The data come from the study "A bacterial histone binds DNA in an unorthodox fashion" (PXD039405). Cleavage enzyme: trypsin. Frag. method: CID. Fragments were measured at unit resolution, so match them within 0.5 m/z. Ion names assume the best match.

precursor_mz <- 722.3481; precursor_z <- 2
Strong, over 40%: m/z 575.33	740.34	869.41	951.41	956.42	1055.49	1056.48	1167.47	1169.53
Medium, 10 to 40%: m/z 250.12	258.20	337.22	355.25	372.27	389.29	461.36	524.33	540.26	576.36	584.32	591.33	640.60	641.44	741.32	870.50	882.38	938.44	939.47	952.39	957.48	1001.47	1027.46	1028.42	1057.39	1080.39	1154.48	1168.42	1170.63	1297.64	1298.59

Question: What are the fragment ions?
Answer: y2-17 at 258.20 | y3-17 at 372.27 | y3 at 389.29 | b4 at 524.33 | y5 at 575.33 | y5 isotope at 576.36 | b6 at 740.34 | b6 isotope at 741.32 | b7 at 869.41 | b7 isotope at 870.50 | b8-18 at 938.44 | b8-18 isotope at 939.47 | b8 at 956.42 | b8 isotope at 957.48 | a9 at 1027.46 | b9 at 1055.49 | b9 isotope at 1056.48 | b10 at 1169.53 | b10 isotope at 1170.63 | b11 at 1297.64

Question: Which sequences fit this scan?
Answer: RYGFTDESVNQK
Confidence: very strong, 99%

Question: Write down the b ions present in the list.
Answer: b4, b6, b7, b8, b9, b10 and b11.

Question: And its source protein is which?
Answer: Uncharacterized protein (B9G79_07050, A0A1Z3N7B5, Bdellovibrio bacteriovorus), residues 672 to 683.